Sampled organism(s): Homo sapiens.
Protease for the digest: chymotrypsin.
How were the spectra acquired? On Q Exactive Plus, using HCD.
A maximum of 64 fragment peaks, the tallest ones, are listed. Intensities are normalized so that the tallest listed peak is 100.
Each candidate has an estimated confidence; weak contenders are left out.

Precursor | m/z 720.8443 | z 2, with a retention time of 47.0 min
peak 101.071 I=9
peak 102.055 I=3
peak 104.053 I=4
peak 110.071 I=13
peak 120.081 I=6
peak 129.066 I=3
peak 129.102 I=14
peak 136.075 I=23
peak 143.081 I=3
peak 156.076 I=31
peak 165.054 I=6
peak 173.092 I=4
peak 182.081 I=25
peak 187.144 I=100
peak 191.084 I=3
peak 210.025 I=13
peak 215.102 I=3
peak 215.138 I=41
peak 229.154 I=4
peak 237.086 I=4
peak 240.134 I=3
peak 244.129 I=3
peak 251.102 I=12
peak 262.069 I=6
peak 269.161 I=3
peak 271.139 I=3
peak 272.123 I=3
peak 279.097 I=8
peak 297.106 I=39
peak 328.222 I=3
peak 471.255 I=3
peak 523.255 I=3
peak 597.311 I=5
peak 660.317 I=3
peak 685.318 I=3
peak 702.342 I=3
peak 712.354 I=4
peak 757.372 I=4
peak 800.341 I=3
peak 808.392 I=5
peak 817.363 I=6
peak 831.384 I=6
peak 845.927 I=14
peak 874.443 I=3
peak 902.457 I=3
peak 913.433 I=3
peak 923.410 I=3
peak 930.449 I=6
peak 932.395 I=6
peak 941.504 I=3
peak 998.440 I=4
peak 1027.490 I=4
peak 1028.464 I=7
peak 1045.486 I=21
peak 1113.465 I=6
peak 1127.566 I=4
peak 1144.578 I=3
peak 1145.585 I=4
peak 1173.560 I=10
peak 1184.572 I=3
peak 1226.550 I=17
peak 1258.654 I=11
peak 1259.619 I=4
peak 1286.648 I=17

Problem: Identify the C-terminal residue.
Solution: Y (tyrosine).

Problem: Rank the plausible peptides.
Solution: TIIDKSSENGVDY, near certain

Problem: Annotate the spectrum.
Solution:
m/z 182.081: y1
m/z 297.106: y2
m/z 998.440: y9
m/z 1113.465: y10
m/z 1226.550: y11
m/z 215.138: b2
m/z 328.222: b3
m/z 874.443: b8
m/z 523.255: b10++
m/z 1144.578: b11
m/z 1259.619: b12
m/z 279.097: y2-H2O
m/z 187.144: a2
m/z 215.102: internal VD
m/z 244.129: internal DK
m/z 271.139: internal NGV
m/z 272.123: internal GVD
m/z 102.055: imm E
m/z 136.075: imm Y
m/z 1145.585: b11 iso1